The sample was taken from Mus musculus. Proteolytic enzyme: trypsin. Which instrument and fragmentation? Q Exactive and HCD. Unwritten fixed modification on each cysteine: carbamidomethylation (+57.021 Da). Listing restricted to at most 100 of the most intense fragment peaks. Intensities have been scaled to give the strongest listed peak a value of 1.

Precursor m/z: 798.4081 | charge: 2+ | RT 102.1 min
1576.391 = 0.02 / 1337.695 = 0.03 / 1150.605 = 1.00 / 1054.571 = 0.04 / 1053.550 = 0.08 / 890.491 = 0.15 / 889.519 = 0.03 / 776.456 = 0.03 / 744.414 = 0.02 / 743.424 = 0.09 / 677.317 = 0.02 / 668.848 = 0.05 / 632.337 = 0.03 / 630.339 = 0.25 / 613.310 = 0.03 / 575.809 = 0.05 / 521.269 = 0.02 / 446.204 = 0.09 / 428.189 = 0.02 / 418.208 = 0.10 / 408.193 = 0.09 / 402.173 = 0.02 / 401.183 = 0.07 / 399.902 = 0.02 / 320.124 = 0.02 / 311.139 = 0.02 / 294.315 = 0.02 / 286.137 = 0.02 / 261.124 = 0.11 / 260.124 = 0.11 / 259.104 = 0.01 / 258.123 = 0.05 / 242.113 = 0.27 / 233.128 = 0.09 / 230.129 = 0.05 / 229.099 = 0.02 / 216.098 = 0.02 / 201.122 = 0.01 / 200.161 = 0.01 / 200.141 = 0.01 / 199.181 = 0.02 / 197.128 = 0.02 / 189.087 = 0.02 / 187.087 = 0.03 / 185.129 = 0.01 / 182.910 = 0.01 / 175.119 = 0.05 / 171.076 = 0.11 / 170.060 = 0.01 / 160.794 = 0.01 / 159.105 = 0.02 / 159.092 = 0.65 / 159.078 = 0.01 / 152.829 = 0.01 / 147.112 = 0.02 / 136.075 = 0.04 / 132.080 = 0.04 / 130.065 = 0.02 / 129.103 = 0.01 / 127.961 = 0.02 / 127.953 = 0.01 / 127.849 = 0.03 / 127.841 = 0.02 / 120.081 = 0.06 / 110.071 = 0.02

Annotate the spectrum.
mz,ion
120.08,imm. F
136.08,imm. Y
159.09,imm. W
171.08,b2-H2O
175.12,y1
189.09,b2
229.10,PM internal
230.13,AW-CO internal
233.13,PY-CO internal
242.11,b3-H2O
258.12,AW internal
260.12,b3
261.12,PY internal
311.14,YF internal
408.19,PYF internal
418.21,a4
428.19,b4-H2O
446.20,b4
575.81,y9++
613.31,y5-NH3
630.34,y5
668.85,y10++
743.42,y6
890.49,y7
1053.55,y8
1150.61,y9

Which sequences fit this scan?
- STAWPYFLPMLNR	99%

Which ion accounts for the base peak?
The m/z 1150.605 peak is y9, meaning the last 9 residues (PYFLPMLNR), charge 1+.